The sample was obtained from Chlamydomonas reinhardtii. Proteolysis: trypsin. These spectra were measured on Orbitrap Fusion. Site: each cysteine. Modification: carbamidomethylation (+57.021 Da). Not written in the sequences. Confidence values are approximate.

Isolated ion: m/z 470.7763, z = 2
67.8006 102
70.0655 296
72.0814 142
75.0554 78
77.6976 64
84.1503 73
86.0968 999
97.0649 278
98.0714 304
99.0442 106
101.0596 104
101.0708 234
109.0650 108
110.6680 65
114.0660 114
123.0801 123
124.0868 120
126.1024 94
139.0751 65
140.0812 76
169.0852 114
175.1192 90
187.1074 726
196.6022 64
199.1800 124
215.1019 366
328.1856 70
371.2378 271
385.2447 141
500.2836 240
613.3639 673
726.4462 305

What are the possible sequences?
DVIIEPVR
Chance of being right: 0.99
Lower-ranked matches: nothing close

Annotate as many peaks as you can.
mz,ion
70.0655,Imm-P
72.0814,Imm-V
86.0968,Imm-L/I
175.1192,y1
187.1074,a2
215.1019,b2
328.1856,b3
371.2378,y3
500.2836,y4
613.3639,y5
726.4462,y6

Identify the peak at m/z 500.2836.
m/z 500.2836 is assigned as y4, that is, the last 4 residues (EPVR), charge 1+.